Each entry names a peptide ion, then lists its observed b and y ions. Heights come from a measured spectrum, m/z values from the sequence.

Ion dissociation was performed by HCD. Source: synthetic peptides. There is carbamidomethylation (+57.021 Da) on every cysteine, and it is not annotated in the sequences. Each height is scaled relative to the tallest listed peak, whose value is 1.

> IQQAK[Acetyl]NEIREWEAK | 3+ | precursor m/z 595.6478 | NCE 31
772.397,1.000(y12++) 708.367,0.500(y11++)
242.150,0.290(b2+) 218.150,0.280(y2+)
836.426,0.270(y13++) 672.849,0.200(y10++)
587.796,0.190(y9++) 147.113,0.120(y1+)
466.253,0.100(y7++) 1174.585,0.090(y9+)
370.208,0.080(b3+) 530.775,0.070(y8++)
818.416,0.060(y6+) 931.500,0.050(y7+)
533.272,0.030(y4+) 347.193,0.020(y3+)
819.915,0.020(b13++) 1060.542,0.020(y8+)
1415.728,0.020(y11+)

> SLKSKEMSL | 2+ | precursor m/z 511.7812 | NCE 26
822.439,1.000(y7+) 411.723,0.990(y7++)
694.344,0.720(y6+) 219.134,0.390(y2+)
201.123,0.380(b2+) 804.428,0.350(b7+)
446.234,0.250(b8++) 132.102,0.140(y1+)
468.265,0.130(y8++) 891.460,0.120(b8+)
402.718,0.110(b7++) 607.312,0.070(y5+)
673.388,0.070(b6+) 350.174,0.060(y3+)
544.345,0.060(b5+)

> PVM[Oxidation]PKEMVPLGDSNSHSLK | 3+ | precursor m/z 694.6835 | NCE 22
577.794,1.000(y11++) 928.463,0.353(b8+)
944.443,0.294(y9+) 1154.580,0.235(y11+)
464.735,0.177(b8++) 569.804,0.177(b10++)
869.943,0.177(y16++) 344.164,0.118(b3+)
513.262,0.118(b9++) 887.422,0.059(y8+)
943.461,0.059(y17++) 1057.527,0.059(y10+)

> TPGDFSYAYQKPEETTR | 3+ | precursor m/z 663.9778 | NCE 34
732.352,1.000(y6+) 860.447,0.240(y7+)
896.413,0.230(y15++) 1151.569,0.140(y9+)
988.506,0.110(y8+) 199.108,0.100(b2+)
736.854,0.100(y12++) 175.119,0.090(y1+)
506.257,0.090(y4+) 366.680,0.080(y6++)
693.338,0.080(y11++) 1222.606,0.080(y10+)
635.299,0.070(y5+) 371.156,0.060(b4+)
867.902,0.060(y14++) 256.129,0.030(b3+)
430.727,0.030(y7++) 611.807,0.030(y10++)
768.320,0.030(b7+) 810.389,0.030(y13++)
1385.670,0.030(y11+) 377.214,0.020(y3+)

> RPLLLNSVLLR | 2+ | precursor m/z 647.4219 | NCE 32
175.119,1.000(y1+) 1137.735,0.770(y10+)
1119.725,0.390(b10+) 893.557,0.340(b8+)
1006.641,0.340(b9+) 794.488,0.140(b7+)
927.599,0.130(y8+) 1040.683,0.120(y9+)
569.371,0.090(y10++) 814.515,0.090(y7+)
397.748,0.080(b7++) 447.282,0.080(b8++)
587.388,0.080(y5+) 701.430,0.080(y6+)
288.203,0.070(y2+) 503.824,0.060(b9++)
500.355,0.040(y4+) 707.456,0.040(b6+)
401.287,0.030(y3+)

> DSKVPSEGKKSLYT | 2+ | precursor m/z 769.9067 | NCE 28
1109.584,1.000(y10+) 430.230,0.920(b4+)
331.161,0.320(b3+) 710.378,0.320(b13++)
712.393,0.180(y13++) 628.846,0.110(b12++)
555.295,0.070(y10++) 1208.652,0.070(y11+)
604.830,0.060(y11++) 668.877,0.060(y12++)
283.129,0.050(y2+) 796.456,0.050(y7+)
611.340,0.040(y5+) 1012.531,0.030(y9+)
527.282,0.020(b5+) 743.357,0.020(b7+)
925.499,0.020(y8+) 928.473,0.020(b9+)
1056.568,0.020(b10+) 1256.684,0.020(b12+)

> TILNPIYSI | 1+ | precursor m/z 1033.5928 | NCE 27
592.334,1.000(y5+) 442.266,0.290(b4+)
539.319,0.250(b5+) 652.403,0.240(b6+)
215.139,0.190(b2+) 382.197,0.180(y3+)
815.466,0.170(b7+) 706.377,0.130(y6+)
328.223,0.100(b3+) 902.498,0.070(b8+)
219.134,0.020(y2+) 495.281,0.020(y4+)
819.461,0.020(y7+)

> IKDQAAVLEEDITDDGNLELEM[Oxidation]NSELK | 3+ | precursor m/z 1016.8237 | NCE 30
979.477,1.000(y8+) 1108.519,0.920(y9+)
726.414,0.850(b7+) 866.392,0.850(y7+)
737.350,0.520(y6+) 839.499,0.430(b8+)
1212.611,0.420(b11+) 627.346,0.360(b6+)
590.314,0.350(y5+) 1221.603,0.340(y10+)
968.541,0.310(b9+) 147.113,0.300(y1+)
260.197,0.260(y2+) 476.271,0.220(y4+)
556.309,0.200(b5+) 1097.584,0.190(b10+)
1325.695,0.190(b12+) 1392.667,0.170(y12+)
914.434,0.160(b17++) 606.809,0.130(b11++)
242.186,0.120(b2+) 1335.646,0.120(y11+)
389.239,0.100(y3+) 357.213,0.090(b3+)
970.976,0.090(b18++) 857.413,0.050(b16++)
490.242,0.040(y8++) 611.305,0.040(y10++)
828.902,0.040(b15++) 1507.694,0.040(y13+)
1723.769,0.040(y15+)

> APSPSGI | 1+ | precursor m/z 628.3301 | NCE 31
373.208,1.000(y4+) 460.240,0.180(y5+)
557.293,0.140(y6+) 169.097,0.110(b2+)
256.129,0.080(b3+) 276.155,0.080(y3+)
440.214,0.060(b5+) 353.182,0.030(b4+)
497.235,0.030(b6+) 132.102,0.020(y1+)
189.123,0.020(y2+)

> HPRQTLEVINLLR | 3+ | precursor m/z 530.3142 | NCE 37
726.438,1.000(y12++) 515.330,0.400(y4+)
628.414,0.380(y5+) 431.730,0.290(b7++)
862.453,0.250(b7+) 856.525,0.220(y7+)
175.119,0.210(y1+) 310.667,0.110(b5++)
481.264,0.100(b8++) 401.287,0.080(y3+)
961.521,0.080(b8+) 367.209,0.070(b6++)
620.326,0.070(b5+) 733.410,0.070(b6+)
288.203,0.060(y2+) 969.609,0.040(y8+)
1198.715,0.040(y10+) 235.119,0.030(b2+)
594.828,0.030(b10++) 677.912,0.030(y11++)
1070.657,0.030(y9+) 260.143,0.020(b4++)
537.806,0.010(b9++)

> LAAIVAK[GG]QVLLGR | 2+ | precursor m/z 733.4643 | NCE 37
998.611,1.000(y8+) 1097.679,0.960(y9+)
256.166,0.900(b3+) 185.128,0.610(b2+)
927.573,0.380(y7+) 685.436,0.340(y6+)
232.140,0.210(y2+) 345.224,0.200(y3+)
458.309,0.180(y4+) 557.377,0.170(y5+)
1210.763,0.150(y10+) 1281.800,0.140(y11+)
175.119,0.130(y1+) 369.250,0.110(b4+)
464.290,0.060(y7++) 499.809,0.040(y8++)
549.343,0.030(y9++) 1352.837,0.020(y12+)